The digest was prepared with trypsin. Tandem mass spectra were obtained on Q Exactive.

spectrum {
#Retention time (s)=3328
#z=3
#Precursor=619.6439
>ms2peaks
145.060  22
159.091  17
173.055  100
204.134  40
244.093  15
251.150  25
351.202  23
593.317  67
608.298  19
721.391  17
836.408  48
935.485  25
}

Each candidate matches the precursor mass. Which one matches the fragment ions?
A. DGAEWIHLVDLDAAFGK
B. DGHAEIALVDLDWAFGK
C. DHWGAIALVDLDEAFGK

DGAEWIHLVDLDAAFGK (A).

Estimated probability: 0.99
Peak assignments:
145.060 → a2
159.091 → Imm-W
173.055 → b2
204.134 → y2
244.093 → b3
251.150 → IH internal
351.202 → y3
593.317 → y11++
608.298 → y6
721.391 → y7
836.408 → y8
935.485 → y9